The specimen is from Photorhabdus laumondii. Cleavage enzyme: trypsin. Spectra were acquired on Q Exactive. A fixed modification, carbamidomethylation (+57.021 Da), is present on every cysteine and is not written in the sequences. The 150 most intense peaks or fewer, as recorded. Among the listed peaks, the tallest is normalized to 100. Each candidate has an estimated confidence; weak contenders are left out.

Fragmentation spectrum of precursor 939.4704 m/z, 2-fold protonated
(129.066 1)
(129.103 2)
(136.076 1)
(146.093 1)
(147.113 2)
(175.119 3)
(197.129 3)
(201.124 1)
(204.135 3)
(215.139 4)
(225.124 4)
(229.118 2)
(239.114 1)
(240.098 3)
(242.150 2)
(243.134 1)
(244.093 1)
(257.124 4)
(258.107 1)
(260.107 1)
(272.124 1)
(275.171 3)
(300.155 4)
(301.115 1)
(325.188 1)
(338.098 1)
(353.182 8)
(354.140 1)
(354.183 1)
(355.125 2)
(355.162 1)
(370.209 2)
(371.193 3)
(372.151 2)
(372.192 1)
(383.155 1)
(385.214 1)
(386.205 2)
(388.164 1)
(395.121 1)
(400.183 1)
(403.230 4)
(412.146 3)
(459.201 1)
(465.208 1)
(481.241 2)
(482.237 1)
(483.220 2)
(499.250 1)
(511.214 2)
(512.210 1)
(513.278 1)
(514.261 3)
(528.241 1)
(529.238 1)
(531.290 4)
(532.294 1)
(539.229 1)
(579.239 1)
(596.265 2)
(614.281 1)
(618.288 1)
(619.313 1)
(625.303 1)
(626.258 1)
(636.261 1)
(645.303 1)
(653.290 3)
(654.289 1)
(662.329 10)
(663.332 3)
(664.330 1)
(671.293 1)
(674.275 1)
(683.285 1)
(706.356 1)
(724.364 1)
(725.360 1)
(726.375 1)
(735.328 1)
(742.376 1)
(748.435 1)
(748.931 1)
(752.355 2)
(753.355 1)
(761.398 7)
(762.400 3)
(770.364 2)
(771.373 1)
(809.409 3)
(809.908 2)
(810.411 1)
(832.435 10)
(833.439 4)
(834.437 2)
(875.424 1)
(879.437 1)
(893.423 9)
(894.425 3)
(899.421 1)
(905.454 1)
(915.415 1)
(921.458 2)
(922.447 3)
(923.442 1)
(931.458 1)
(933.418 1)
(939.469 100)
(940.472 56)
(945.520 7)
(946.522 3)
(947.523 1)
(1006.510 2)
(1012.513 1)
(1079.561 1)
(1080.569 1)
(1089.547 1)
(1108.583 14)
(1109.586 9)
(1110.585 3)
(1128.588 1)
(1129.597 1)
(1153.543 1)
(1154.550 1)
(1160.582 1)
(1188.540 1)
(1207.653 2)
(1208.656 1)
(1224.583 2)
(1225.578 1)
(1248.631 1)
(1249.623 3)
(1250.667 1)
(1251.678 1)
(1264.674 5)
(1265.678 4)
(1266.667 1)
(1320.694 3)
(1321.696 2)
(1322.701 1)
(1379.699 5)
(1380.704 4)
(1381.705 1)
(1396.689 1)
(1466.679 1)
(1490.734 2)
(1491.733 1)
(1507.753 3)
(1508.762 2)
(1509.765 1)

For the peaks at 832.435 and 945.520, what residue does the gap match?
Between the peaks lies a gap of 113.085, matching leucine or isoleucine (L/I), for which the residue mass is 113.084.

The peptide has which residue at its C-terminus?
Lysine [K].

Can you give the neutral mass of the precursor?
Using (m/z − 1.00728) × 2, the mass is 1876.926 Da.

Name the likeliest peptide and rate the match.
{"ELQQDGVYLAVMQQAGK": "90%"}

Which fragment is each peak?
147.113,y1
204.135,y2
275.171,y3
403.230,y4
531.290,y5
662.329,y6
761.398,y7
832.435,y8
945.520,y9
1108.583,y10
1207.653,y11
1264.674,y12
1379.699,y13
1507.753,y14
243.134,b2
371.193,b3
499.250,b4
614.281,b5
770.364,b7
129.103,y1-H2O
385.214,y4-H2O
386.205,y4-NH3
514.261,y5-NH3
645.303,y6-NH3
1490.734,y14-NH3
809.409,y15-H2O++
225.124,b2-H2O
353.182,b3-H2O
481.241,b4-H2O
596.265,b5-H2O
653.290,b6-H2O
752.355,b7-H2O
915.415,b8-H2O
215.139,a2
742.376,a7
939.469,prec++
129.066,int. AG
242.150,int. LQ
244.093,int. QD
257.124,int. QQ
260.107,int. MQ
272.124,int. DGV
301.115,int. QDG
370.209,int. LQQ
372.151,int. QQD
388.164,int. MQQ
400.183,int. QDGV
459.201,int. MQQA
136.076,imm(Y)
354.183,b3-H2O M+1
372.192,b3 M+1
482.237,b4-H2O M+1
532.294,y5 M+1
654.289,b6-H2O M+1
663.332,y6 M+1
664.330,y6 M+2
753.355,b7-H2O M+1
762.400,y7 M+1
771.373,b7 M+1
809.908,y15-H2O++ M+1
810.411,y15-H2O++ M+2
833.439,y8 M+1
834.437,y8 M+2
946.522,y9 M+1
947.523,y9 M+2
1109.586,y10 M+1
1110.585,y10 M+2
1208.656,y11 M+1
1265.678,y12 M+1
1266.667,y12 M+2
1380.704,y13 M+1
1381.705,y13 M+2
1491.733,y14-NH3 M+1
1508.762,y14 M+1
1509.765,y14 M+2

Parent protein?
Alpha-2-macroglobulin (GPY51_03110, A0A6L9JFV4), residues 279 to 295.

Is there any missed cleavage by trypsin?
Missed cleavages: none.

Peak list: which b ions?
b2, b3, b4, b5 and b7.